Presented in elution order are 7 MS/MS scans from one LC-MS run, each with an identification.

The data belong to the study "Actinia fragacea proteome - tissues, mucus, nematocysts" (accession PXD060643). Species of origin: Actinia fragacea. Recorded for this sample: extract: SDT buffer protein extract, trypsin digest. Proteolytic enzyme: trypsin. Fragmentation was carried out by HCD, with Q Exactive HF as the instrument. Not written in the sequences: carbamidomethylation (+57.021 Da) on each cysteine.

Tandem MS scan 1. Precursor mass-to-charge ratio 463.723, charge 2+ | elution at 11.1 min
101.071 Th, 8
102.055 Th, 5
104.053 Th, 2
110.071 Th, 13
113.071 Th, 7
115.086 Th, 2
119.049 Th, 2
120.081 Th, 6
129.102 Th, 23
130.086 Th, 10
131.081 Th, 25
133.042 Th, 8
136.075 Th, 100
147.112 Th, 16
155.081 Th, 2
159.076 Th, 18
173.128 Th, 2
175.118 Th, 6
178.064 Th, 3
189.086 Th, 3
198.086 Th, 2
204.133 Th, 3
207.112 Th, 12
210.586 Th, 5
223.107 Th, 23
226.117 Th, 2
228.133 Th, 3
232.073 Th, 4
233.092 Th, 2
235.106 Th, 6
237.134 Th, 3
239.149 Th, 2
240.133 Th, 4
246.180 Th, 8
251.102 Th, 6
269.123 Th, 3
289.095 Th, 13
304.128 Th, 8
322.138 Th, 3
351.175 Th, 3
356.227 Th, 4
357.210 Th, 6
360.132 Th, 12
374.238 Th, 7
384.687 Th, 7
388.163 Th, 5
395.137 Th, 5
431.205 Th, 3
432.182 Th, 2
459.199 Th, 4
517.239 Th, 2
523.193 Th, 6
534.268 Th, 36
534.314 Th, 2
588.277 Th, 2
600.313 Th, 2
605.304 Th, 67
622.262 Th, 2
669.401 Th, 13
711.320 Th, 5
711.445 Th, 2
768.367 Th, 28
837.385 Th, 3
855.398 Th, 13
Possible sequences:
  ASYACQVK: 0.99
Bonds covered: 7 of 7
Neutral mass: 925.431 Da
Residues the ladder does not order: none
Fragment ions:
101.071 Th, 8 immonium Q
102.055 Th, 5 unknown
104.053 Th, 2 unknown
110.071 Th, 13 unknown
113.071 Th, 7 unknown
115.086 Th, 2 unknown
119.049 Th, 2 unknown
120.081 Th, 6 unknown
129.102 Th, 23 y1-18
130.086 Th, 10 y1-17
131.081 Th, 25 a2
133.042 Th, 8 immonium C(cam)
136.075 Th, 100 immonium Y
147.112 Th, 16 y1
155.081 Th, 2 unknown
159.076 Th, 18 b2
173.128 Th, 2 unknown
175.118 Th, 6 unknown
178.064 Th, 3 unknown
189.086 Th, 3 unknown
198.086 Th, 2 unknown
204.133 Th, 3 unknown
207.112 Th, 12 int YA-28
210.586 Th, 5 unknown
223.107 Th, 23 int SY-28
226.117 Th, 2 unknown
228.133 Th, 3 int QV
232.073 Th, 4 int AC
233.092 Th, 2 int SY-18
235.106 Th, 6 int YA
237.134 Th, 3 unknown
239.149 Th, 2 unknown
240.133 Th, 4 unknown
246.180 Th, 8 y2
251.102 Th, 6 int SY
269.123 Th, 3 unknown
289.095 Th, 13 int CQ
304.128 Th, 8 b3-18
322.138 Th, 3 b3
351.175 Th, 3 unknown
356.227 Th, 4 y3-18
357.210 Th, 6 y3-17
360.132 Th, 12 int ACQ
374.238 Th, 7 y3
384.687 Th, 7 y6^2
388.163 Th, 5 int CQV
395.137 Th, 5 int YAC
431.205 Th, 3 unknown
432.182 Th, 2 unknown
459.199 Th, 4 int ACQV
517.239 Th, 2 y4-17
523.193 Th, 6 int YACQ
534.268 Th, 36 y4
534.314 Th, 2 unknown
588.277 Th, 2 y5-17
600.313 Th, 2 unknown
605.304 Th, 67 y5
622.262 Th, 2 unknown
669.401 Th, 13 unknown
711.320 Th, 5 unknown
711.445 Th, 2 unknown
768.367 Th, 28 y6
837.385 Th, 3 y7-18
855.398 Th, 13 y7

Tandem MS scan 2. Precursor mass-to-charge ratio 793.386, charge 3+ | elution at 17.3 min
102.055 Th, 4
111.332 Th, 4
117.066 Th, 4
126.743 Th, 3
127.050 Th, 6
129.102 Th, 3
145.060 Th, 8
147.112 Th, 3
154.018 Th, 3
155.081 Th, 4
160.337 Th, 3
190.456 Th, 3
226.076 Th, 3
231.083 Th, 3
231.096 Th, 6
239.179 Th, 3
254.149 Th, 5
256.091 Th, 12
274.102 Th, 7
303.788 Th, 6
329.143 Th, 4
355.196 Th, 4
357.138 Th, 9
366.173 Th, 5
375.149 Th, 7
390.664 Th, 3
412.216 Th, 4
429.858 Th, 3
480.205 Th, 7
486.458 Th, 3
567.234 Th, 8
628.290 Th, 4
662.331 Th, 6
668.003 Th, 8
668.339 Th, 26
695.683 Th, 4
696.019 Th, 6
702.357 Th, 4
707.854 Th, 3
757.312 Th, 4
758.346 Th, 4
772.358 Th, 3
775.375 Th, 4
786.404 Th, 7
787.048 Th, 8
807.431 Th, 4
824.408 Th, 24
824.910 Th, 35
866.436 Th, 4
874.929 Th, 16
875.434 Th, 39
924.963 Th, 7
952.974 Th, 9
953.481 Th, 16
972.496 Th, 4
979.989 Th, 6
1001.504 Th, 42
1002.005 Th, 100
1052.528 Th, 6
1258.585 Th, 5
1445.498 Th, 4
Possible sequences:
  GSETPGVTPHRPGSETPGATPSTR at M+2: 0.90
Bonds covered: 7 of 23
From protein: Splicing factor 3B subunit 1 (LOC116293217, A0A6P8HJB8)
Neutral mass: 2377.136 Da (M+2 peak)
Residues the ladder does not order: G1-S2, G6-V7, P9-T16, P17-R24
Fragment ions:
102.055 Th, 4 immonium E
111.332 Th, 4 unknown
117.066 Th, 4 a2
126.743 Th, 3 unknown
127.050 Th, 6 b2-18
129.102 Th, 3 unknown
145.060 Th, 8 b2
147.112 Th, 3 unknown
154.018 Th, 3 unknown
155.081 Th, 4 unknown
160.337 Th, 3 unknown
190.456 Th, 3 unknown
226.076 Th, 3 unknown
231.083 Th, 3 unknown
231.096 Th, 6 unknown
239.179 Th, 3 unknown
254.149 Th, 5 int PGV
256.091 Th, 12 b3-18
274.102 Th, 7 b3
303.788 Th, 6 unknown
329.143 Th, 4 unknown
355.196 Th, 4 int TPGV
357.138 Th, 9 b4-18
366.173 Th, 5 unknown
375.149 Th, 7 b4
390.664 Th, 3 unknown
412.216 Th, 4 unknown
429.858 Th, 3 unknown
480.205 Th, 7 unknown
486.458 Th, 3 unknown
567.234 Th, 8 unknown
628.290 Th, 4 b7
662.331 Th, 6 unknown
668.003 Th, 8 unknown
668.339 Th, 26 unknown
695.683 Th, 4 unknown
696.019 Th, 6 unknown
702.357 Th, 4 unknown
707.854 Th, 3 unknown
757.312 Th, 4 unknown
758.346 Th, 4 unknown
772.358 Th, 3 unknown
775.375 Th, 4 unknown
786.404 Th, 7 y8
787.048 Th, 8 p-17^3
807.431 Th, 4 unknown
824.408 Th, 24 y16^2
824.910 Th, 35 y16^2 M+1
866.436 Th, 4 unknown
874.929 Th, 16 y17^2
875.434 Th, 39 y17^2 M+1
924.963 Th, 7 unknown
952.974 Th, 9 y19^2
953.481 Th, 16 y19^2 M+1
972.496 Th, 4 unknown
979.989 Th, 6 unknown
1001.504 Th, 42 y20^2
1002.005 Th, 100 y20^2 M+1
1052.528 Th, 6 unknown
1258.585 Th, 5 unknown
1445.498 Th, 4 unknown

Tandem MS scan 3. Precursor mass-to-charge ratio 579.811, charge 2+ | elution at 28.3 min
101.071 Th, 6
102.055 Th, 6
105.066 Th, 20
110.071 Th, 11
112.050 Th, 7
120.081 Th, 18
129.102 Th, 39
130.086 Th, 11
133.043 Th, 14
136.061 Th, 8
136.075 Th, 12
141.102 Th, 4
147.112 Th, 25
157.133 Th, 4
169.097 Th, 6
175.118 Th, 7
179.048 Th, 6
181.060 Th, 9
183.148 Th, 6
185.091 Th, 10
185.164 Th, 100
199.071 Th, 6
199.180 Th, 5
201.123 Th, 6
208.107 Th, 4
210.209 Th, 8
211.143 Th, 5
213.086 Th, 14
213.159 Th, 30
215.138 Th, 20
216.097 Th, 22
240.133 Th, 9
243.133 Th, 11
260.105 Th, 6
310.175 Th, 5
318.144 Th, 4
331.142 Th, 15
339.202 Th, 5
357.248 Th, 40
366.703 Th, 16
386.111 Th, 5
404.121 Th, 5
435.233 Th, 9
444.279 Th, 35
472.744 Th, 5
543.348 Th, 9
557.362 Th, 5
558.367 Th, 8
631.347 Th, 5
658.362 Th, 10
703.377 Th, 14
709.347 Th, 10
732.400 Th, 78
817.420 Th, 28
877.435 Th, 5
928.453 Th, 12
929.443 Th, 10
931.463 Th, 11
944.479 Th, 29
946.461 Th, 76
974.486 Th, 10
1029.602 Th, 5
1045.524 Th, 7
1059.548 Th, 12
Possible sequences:
  VIENCVSPLK: 0.99
Bonds covered: 8 of 9
From protein: Uncharacterized protein LOC116300186 (LOC116300186, A0A6P8I8H0)
Neutral mass: 1157.607 Da
Residues the ladder does not order: P8-L9
Fragment ions:
101.071 Th, 6 unknown
102.055 Th, 6 immonium E
105.066 Th, 20 unknown
110.071 Th, 11 unknown
112.050 Th, 7 unknown
120.081 Th, 18 unknown
129.102 Th, 39 y1-18
130.086 Th, 11 y1-17
133.043 Th, 14 immonium C(cam)
136.061 Th, 8 unknown
136.075 Th, 12 unknown
141.102 Th, 4 unknown
147.112 Th, 25 y1
157.133 Th, 4 unknown
169.097 Th, 6 unknown
175.118 Th, 7 unknown
179.048 Th, 6 unknown
181.060 Th, 9 unknown
183.148 Th, 6 int PL-28
185.091 Th, 10 int SP
185.164 Th, 100 a2
199.071 Th, 6 unknown
199.180 Th, 5 unknown
201.123 Th, 6 unknown
208.107 Th, 4 unknown
210.209 Th, 8 unknown
211.143 Th, 5 int PL
213.086 Th, 14 unknown
213.159 Th, 30 b2
215.138 Th, 20 int IE-28
216.097 Th, 22 unknown
240.133 Th, 9 unknown
243.133 Th, 11 int IE
260.105 Th, 6 int CV
310.175 Th, 5 unknown
318.144 Th, 4 unknown
331.142 Th, 15 unknown
339.202 Th, 5 unknown
357.248 Th, 40 y3
366.703 Th, 16 unknown
386.111 Th, 5 int ENC-18
404.121 Th, 5 int ENC
435.233 Th, 9 unknown
444.279 Th, 35 y4
472.744 Th, 5 unknown
543.348 Th, 9 y5
557.362 Th, 5 unknown
558.367 Th, 8 unknown
631.347 Th, 5 unknown
658.362 Th, 10 unknown
703.377 Th, 14 y6
709.347 Th, 10 unknown
732.400 Th, 78 unknown
817.420 Th, 28 y7
877.435 Th, 5 unknown
928.453 Th, 12 y8-18
929.443 Th, 10 y8-17
931.463 Th, 11 unknown
944.479 Th, 29 unknown
946.461 Th, 76 y8
974.486 Th, 10 unknown
1029.602 Th, 5 unknown
1045.524 Th, 7 unknown
1059.548 Th, 12 y9

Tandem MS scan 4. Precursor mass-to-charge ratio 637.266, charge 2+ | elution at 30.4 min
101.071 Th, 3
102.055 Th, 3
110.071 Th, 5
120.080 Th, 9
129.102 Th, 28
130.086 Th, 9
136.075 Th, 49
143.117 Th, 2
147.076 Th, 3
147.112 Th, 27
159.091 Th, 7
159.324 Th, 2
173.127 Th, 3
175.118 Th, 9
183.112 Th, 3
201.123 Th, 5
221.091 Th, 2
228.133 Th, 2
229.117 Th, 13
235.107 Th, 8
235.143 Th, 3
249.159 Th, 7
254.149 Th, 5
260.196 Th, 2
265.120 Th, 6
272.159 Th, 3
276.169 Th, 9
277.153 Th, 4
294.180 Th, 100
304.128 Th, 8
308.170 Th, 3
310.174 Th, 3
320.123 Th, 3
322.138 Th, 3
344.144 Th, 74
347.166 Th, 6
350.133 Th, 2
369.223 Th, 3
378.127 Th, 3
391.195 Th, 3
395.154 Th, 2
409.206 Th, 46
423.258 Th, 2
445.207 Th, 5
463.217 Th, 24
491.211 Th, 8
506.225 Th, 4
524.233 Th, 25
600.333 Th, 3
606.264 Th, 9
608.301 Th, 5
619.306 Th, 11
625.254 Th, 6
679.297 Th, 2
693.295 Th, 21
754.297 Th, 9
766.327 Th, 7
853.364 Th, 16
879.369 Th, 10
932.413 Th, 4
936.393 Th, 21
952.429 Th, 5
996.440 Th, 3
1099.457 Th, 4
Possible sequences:
  SSYGWSGNMER: 0.95
Bonds covered: 6 of 10
From protein: Endoplasmin-like (LOC116304863, A0A6P8IX34)
Neutral mass: 1272.517 Da
Residues the ladder does not order: G7-E10
Fragment ions:
101.071 Th, 3 unknown
102.055 Th, 3 immonium E
110.071 Th, 5 unknown
120.080 Th, 9 unknown
129.102 Th, 28 unknown
130.086 Th, 9 unknown
136.075 Th, 49 immonium Y
143.117 Th, 2 unknown
147.076 Th, 3 a2
147.112 Th, 27 unknown
159.091 Th, 7 immonium W
159.324 Th, 2 unknown
173.127 Th, 3 unknown
175.118 Th, 9 y1
183.112 Th, 3 unknown
201.123 Th, 5 unknown
221.091 Th, 2 unknown
228.133 Th, 2 unknown
229.117 Th, 13 unknown
235.107 Th, 8 unknown
235.143 Th, 3 unknown
249.159 Th, 7 unknown
254.149 Th, 5 unknown
260.196 Th, 2 unknown
265.120 Th, 6 unknown
272.159 Th, 3 unknown
276.169 Th, 9 unknown
277.153 Th, 4 unknown
294.180 Th, 100 unknown
304.128 Th, 8 unknown
308.170 Th, 3 unknown
310.174 Th, 3 unknown
320.123 Th, 3 b3-18
322.138 Th, 3 unknown
344.144 Th, 74 unknown
347.166 Th, 6 unknown
350.133 Th, 2 unknown
369.223 Th, 3 unknown
378.127 Th, 3 unknown
391.195 Th, 3 unknown
395.154 Th, 2 b4
409.206 Th, 46 unknown
423.258 Th, 2 unknown
445.207 Th, 5 unknown
463.217 Th, 24 unknown
491.211 Th, 8 unknown
506.225 Th, 4 unknown
524.233 Th, 25 unknown
600.333 Th, 3 unknown
606.264 Th, 9 y5
608.301 Th, 5 unknown
619.306 Th, 11 unknown
625.254 Th, 6 unknown
679.297 Th, 2 unknown
693.295 Th, 21 y6
754.297 Th, 9 unknown
766.327 Th, 7 unknown
853.364 Th, 16 unknown
879.369 Th, 10 y7
932.413 Th, 4 unknown
936.393 Th, 21 y8
952.429 Th, 5 unknown
996.440 Th, 3 unknown
1099.457 Th, 4 y9

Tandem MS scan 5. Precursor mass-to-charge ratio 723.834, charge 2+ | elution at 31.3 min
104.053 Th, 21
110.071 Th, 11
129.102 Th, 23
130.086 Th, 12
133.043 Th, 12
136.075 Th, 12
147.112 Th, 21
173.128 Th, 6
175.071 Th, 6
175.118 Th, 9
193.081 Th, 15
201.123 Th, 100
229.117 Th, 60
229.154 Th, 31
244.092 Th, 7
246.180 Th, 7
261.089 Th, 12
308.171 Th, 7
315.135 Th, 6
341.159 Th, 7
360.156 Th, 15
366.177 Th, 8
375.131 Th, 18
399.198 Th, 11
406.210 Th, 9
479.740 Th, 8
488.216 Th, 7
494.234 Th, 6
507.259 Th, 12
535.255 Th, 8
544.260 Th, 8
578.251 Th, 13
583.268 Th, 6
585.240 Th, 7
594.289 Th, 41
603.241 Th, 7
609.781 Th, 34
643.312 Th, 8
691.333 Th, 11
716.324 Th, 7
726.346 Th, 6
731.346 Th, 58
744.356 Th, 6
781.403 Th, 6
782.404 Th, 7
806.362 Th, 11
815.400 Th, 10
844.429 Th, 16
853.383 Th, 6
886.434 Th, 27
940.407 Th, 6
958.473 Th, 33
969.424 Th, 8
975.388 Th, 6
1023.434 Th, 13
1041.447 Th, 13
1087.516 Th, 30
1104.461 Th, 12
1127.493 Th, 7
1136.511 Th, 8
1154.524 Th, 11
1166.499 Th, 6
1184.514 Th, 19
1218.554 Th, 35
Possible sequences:
  DIMENIHSTCVK: 0.99
Bonds covered: 10 of 11
From protein: Glutamate dehydrogenase (LOC116301251, A0A6P8IH17)
Neutral mass: 1445.653 Da
Residues the ladder does not order: D1-I2
Fragment ions:
104.053 Th, 21 immonium M
110.071 Th, 11 immonium H
129.102 Th, 23 y1-18
130.086 Th, 12 y1-17
133.043 Th, 12 immonium C(cam)
136.075 Th, 12 unknown
147.112 Th, 21 y1
173.128 Th, 6 unknown
175.071 Th, 6 unknown
175.118 Th, 9 unknown
193.081 Th, 15 unknown
201.123 Th, 100 a2
229.117 Th, 60 b2
229.154 Th, 31 y2-17
244.092 Th, 7 int EN
246.180 Th, 7 y2
261.089 Th, 12 int ME
308.171 Th, 7 unknown
315.135 Th, 6 unknown
341.159 Th, 7 unknown
360.156 Th, 15 b3
366.177 Th, 8 y6^2
375.131 Th, 18 int MEN
399.198 Th, 11 unknown
406.210 Th, 9 y3
479.740 Th, 8 y8^2
488.216 Th, 7 int IMEN
494.234 Th, 6 int ENIH
507.259 Th, 12 y4
535.255 Th, 8 y9-18^2
544.260 Th, 8 y9^2
578.251 Th, 13 unknown
583.268 Th, 6 unknown
585.240 Th, 7 unknown
594.289 Th, 41 y5
603.241 Th, 7 b5
609.781 Th, 34 y10^2
643.312 Th, 8 unknown
691.333 Th, 11 unknown
716.324 Th, 7 b6
726.346 Th, 6 unknown
731.346 Th, 58 y6
744.356 Th, 6 unknown
781.403 Th, 6 unknown
782.404 Th, 7 unknown
806.362 Th, 11 unknown
815.400 Th, 10 unknown
844.429 Th, 16 y7
853.383 Th, 6 b7
886.434 Th, 27 unknown
940.407 Th, 6 b8
958.473 Th, 33 y8
969.424 Th, 8 unknown
975.388 Th, 6 unknown
1023.434 Th, 13 unknown
1041.447 Th, 13 unknown
1087.516 Th, 30 y9
1104.461 Th, 12 unknown
1127.493 Th, 7 unknown
1136.511 Th, 8 unknown
1154.524 Th, 11 unknown
1166.499 Th, 6 unknown
1184.514 Th, 19 unknown
1218.554 Th, 35 y10

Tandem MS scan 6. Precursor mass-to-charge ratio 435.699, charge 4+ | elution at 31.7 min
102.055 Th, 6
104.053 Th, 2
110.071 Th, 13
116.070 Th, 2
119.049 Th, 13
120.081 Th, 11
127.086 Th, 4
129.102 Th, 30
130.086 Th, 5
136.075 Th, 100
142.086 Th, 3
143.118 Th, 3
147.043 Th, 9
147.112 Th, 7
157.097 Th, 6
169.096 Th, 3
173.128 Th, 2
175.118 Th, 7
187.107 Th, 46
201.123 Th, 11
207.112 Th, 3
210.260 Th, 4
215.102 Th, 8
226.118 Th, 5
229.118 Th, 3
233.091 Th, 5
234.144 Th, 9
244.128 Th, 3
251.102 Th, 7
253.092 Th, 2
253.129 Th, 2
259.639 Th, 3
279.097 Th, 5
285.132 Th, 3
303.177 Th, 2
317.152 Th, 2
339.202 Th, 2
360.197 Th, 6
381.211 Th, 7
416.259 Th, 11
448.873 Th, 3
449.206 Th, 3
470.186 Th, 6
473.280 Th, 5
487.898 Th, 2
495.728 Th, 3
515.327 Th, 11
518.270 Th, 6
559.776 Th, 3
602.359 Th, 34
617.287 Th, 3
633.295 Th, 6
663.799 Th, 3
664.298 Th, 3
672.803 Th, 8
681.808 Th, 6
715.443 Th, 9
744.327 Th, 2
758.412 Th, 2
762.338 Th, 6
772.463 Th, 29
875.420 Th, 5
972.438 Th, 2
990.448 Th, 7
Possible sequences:
  YDVEDKDLEDHFSK: 0.99
Bonds covered: 12 of 13
Neutral mass: 1738.767 Da
Residues the ladder does not order: Y1-D2
Fragment ions:
102.055 Th, 6 immonium E
104.053 Th, 2 unknown
110.071 Th, 13 immonium H
116.070 Th, 2 unknown
119.049 Th, 13 unknown
120.081 Th, 11 immonium F
127.086 Th, 4 unknown
129.102 Th, 30 y1-18
130.086 Th, 5 y1-17
136.075 Th, 100 immonium Y
142.086 Th, 3 unknown
143.118 Th, 3 unknown
147.043 Th, 9 unknown
147.112 Th, 7 y1
157.097 Th, 6 unknown
169.096 Th, 3 unknown
173.128 Th, 2 unknown
175.118 Th, 7 unknown
187.107 Th, 46 int DV-28
201.123 Th, 11 int VE-28
207.112 Th, 3 unknown
210.260 Th, 4 unknown
215.102 Th, 8 int DV
226.118 Th, 5 unknown
229.118 Th, 3 int VE
233.091 Th, 5 unknown
234.144 Th, 9 y2
244.128 Th, 3 int DK
251.102 Th, 7 a2
253.092 Th, 2 int DH
253.129 Th, 2 unknown
259.639 Th, 3 y4^2
279.097 Th, 5 b2
285.132 Th, 3 int HF
303.177 Th, 2 unknown
317.152 Th, 2 y5^2
339.202 Th, 2 unknown
360.197 Th, 6 unknown
381.211 Th, 7 y3
416.259 Th, 11 unknown
448.873 Th, 3 unknown
449.206 Th, 3 unknown
470.186 Th, 6 unknown
473.280 Th, 5 unknown
487.898 Th, 2 y12^3
495.728 Th, 3 y8^2
515.327 Th, 11 unknown
518.270 Th, 6 y4
559.776 Th, 3 y9^2
602.359 Th, 34 unknown
617.287 Th, 3 y10^2
633.295 Th, 6 y5
663.799 Th, 3 unknown
664.298 Th, 3 unknown
672.803 Th, 8 y11-18^2
681.808 Th, 6 y11^2
715.443 Th, 9 unknown
744.327 Th, 2 y6-18
758.412 Th, 2 unknown
762.338 Th, 6 y6
772.463 Th, 29 unknown
875.420 Th, 5 y7
972.438 Th, 2 y8-18
990.448 Th, 7 y8

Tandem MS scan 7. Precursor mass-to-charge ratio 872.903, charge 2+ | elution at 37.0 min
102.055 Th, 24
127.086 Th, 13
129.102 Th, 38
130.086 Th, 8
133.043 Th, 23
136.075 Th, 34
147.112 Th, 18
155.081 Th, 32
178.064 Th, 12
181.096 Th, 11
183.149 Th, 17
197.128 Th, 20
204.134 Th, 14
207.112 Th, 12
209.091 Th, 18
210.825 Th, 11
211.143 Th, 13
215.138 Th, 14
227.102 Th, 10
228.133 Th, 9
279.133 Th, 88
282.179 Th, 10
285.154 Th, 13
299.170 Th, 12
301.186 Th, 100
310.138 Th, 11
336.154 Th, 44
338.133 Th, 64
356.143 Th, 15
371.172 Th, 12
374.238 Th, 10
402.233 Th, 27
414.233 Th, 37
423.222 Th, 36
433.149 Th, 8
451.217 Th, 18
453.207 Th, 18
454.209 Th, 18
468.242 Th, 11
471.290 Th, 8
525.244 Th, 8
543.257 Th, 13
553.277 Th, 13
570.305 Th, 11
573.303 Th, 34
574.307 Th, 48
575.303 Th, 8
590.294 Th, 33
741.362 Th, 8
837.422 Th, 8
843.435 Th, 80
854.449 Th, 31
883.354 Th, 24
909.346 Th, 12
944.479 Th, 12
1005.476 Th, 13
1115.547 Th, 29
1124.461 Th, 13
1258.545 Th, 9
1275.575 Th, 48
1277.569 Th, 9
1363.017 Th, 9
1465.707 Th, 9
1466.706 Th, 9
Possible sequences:
  EPEICGNTPGVGMTPGK at M+1: 0.99
Bonds covered: 11 of 16
From protein: Replication protein A 32 kDa subunit-like (LOC116303746, A0A6P8ISI1)
Neutral mass: 1743.791 Da (M+1 peak)
Residues the ladder does not order: E1-P2, G6-N7, P9-V11, G12-M13
Fragment ions:
102.055 Th, 24 a1
127.086 Th, 13 unknown
129.102 Th, 38 y1-18
130.086 Th, 8 y1-17
133.043 Th, 23 immonium C(cam)
136.075 Th, 34 unknown
147.112 Th, 18 y1
155.081 Th, 32 unknown
178.064 Th, 12 unknown
181.096 Th, 11 unknown
183.149 Th, 17 unknown
197.128 Th, 20 unknown
204.134 Th, 14 y2
207.112 Th, 12 unknown
209.091 Th, 18 b2-18
210.825 Th, 11 unknown
211.143 Th, 13 unknown
215.138 Th, 14 unknown
227.102 Th, 10 b2
228.133 Th, 9 unknown
279.133 Th, 88 unknown
282.179 Th, 10 unknown
285.154 Th, 13 unknown
299.170 Th, 12 unknown
301.186 Th, 100 y3
310.138 Th, 11 unknown
336.154 Th, 44 unknown
338.133 Th, 64 b3-18
356.143 Th, 15 b3
371.172 Th, 12 unknown
374.238 Th, 10 unknown
402.233 Th, 27 y4
414.233 Th, 37 unknown
423.222 Th, 36 unknown
433.149 Th, 8 int CGNT
451.217 Th, 18 b4-18
453.207 Th, 18 unknown
454.209 Th, 18 unknown
468.242 Th, 11 unknown
471.290 Th, 8 unknown
525.244 Th, 8 unknown
543.257 Th, 13 int PGVGMT
553.277 Th, 13 unknown
570.305 Th, 11 unknown
573.303 Th, 34 unknown
574.307 Th, 48 unknown
575.303 Th, 8 unknown
590.294 Th, 33 y6
741.362 Th, 8 unknown
837.422 Th, 8 unknown
843.435 Th, 80 y9
854.449 Th, 31 unknown
883.354 Th, 24 b8-18
909.346 Th, 12 unknown
944.479 Th, 12 y10
1005.476 Th, 13 unknown
1115.547 Th, 29 y12
1124.461 Th, 13 unknown
1258.545 Th, 9 y13-17
1275.575 Th, 48 y13
1277.569 Th, 9 unknown
1363.017 Th, 9 unknown
1465.707 Th, 9 unknown
1466.706 Th, 9 unknown